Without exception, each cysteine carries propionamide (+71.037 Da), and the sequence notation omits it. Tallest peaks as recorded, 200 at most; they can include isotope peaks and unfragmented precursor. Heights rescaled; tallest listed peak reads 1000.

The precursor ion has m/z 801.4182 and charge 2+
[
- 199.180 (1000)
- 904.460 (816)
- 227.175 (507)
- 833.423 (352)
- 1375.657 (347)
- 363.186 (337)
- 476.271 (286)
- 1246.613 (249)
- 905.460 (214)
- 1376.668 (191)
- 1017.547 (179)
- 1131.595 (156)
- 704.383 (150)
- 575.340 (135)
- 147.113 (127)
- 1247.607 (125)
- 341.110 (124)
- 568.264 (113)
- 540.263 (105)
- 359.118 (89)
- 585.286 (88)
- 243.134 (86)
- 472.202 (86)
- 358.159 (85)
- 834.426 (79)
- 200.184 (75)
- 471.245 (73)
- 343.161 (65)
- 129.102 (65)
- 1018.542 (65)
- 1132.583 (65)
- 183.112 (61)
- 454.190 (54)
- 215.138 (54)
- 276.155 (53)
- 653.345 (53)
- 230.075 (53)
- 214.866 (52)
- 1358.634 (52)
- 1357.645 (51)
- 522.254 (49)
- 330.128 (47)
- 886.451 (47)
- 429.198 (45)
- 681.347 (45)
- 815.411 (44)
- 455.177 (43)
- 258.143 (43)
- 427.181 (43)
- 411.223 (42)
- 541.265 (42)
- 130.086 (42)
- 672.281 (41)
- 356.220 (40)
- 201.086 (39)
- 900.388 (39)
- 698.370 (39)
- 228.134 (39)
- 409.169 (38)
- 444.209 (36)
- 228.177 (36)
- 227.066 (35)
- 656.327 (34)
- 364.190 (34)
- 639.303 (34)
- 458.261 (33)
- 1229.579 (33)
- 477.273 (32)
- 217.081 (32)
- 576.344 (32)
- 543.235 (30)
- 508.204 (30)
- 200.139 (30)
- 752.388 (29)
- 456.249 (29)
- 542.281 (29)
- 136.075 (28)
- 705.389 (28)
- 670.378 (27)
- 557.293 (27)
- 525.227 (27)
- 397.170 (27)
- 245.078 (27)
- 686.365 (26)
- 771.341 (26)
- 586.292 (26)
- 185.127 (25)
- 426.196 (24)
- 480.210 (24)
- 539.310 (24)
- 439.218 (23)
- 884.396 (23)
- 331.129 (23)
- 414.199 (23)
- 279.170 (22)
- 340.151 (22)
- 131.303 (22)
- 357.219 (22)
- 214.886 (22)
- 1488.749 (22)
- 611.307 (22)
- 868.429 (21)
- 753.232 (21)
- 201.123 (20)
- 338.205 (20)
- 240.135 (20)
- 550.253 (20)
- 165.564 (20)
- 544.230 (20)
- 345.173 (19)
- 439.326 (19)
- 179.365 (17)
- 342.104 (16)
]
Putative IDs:
1. LLEDNLAEEVLSEK	0.99
Molecular formula: C69H116N16O27
Calculated monoisotopic mass: 1600.8196 Da
Explained intensity: 85%
Bonds covered: 13 of 13
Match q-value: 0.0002
Neutral mass: 1600.822 Da
Assignments: y1-H2O at 129.102; y1-NH3 at 130.086; y1 at 147.113; internal LS-H2O at 183.112; internal LA at 185.127; a2 at 199.180; internal NL-CO at 200.139; a2 isotope at 200.184; internal AE at 201.086; internal LS at 201.123; internal LE-CO at 215.138; internal SE at 217.081; internal ED-H2O at 227.066; b2 at 227.175; internal NL at 228.134; b2 isotope at 228.177; internal DN at 230.075; internal LE at 243.134; internal ED at 245.078; y2-H2O at 258.143; y2 at 276.155; internal AEE at 330.128; internal AEE isotope at 331.129; b3-H2O at 338.205; internal LED-H2O at 340.151; internal EDN-H2O at 341.110; internal DNL at 343.161; y3-H2O at 345.173; b3 at 356.220; internal LED at 358.159; internal EDN at 359.118; y3 at 363.186; y3 isotope at 364.190; internal DNLA at 414.199; internal AEEV at 429.198; y4-H2O at 458.261; b4 at 471.245; internal LEDN at 472.202; y4 at 476.271; y4 isotope at 477.273; y10-H2O++ at 557.293; b5-NH3 at 568.264; y5 at 575.340; y5 isotope at 576.344; b5 at 585.286; b5 isotope at 586.292; a6 at 670.378; b6-NH3 at 681.347; y6-H2O at 686.365; b6 at 698.370; y6 at 704.383; y6 isotope at 705.389; b7-NH3 at 752.388; y7-H2O at 815.411; y7 at 833.423; y7 isotope at 834.426; y8-H2O at 886.451; y8 at 904.460; y8 isotope at 905.460; y9 at 1017.547; y9 isotope at 1018.542; y10 at 1131.595; y11-NH3 at 1229.579; y11 at 1246.613; y11 isotope at 1247.607; y12-H2O at 1357.645; y12-NH3 at 1358.634; y12 at 1375.657; y12 isotope at 1376.668; y13 at 1488.749

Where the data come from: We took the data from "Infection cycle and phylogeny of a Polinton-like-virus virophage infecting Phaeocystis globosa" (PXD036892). Conditions of this sample: method: Q Exactive HF. The digest was prepared with trypsin. Fragmentation was done with HCD.